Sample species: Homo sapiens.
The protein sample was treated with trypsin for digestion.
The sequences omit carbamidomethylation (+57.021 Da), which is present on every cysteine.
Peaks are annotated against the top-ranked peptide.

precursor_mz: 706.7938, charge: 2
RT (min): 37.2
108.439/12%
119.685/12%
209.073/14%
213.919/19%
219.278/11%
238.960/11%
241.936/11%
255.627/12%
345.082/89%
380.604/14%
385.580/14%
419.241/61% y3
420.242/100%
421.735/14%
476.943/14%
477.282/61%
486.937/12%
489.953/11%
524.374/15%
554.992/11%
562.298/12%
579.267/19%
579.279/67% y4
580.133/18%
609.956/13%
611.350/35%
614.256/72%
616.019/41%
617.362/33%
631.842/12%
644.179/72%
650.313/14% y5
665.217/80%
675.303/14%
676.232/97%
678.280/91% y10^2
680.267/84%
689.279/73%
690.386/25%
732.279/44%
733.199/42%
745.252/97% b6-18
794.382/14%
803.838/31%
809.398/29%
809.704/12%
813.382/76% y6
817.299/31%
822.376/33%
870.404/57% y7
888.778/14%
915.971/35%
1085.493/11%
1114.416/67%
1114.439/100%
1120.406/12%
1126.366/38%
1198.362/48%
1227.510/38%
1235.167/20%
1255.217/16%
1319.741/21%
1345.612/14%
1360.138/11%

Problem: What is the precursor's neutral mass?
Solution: 1411.573 Da, found by subtracting 1.00728 from the m/z and multiplying the difference by 2.

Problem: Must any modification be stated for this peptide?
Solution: Yep: phosphorylation on Y4.

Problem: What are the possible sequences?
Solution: GELY[Phospho]GYACMIR [99%]

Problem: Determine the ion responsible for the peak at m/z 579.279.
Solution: You are looking at y4 at m/z 579.279, which corresponds to the last 4 residues (CMIR), charge 1+.

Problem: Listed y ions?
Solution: y3, y4, y5, y6, y7 and y10.

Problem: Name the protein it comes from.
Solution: Schlafen family member 11 (SLFN11, Q7Z7L1), residues 306 to 316.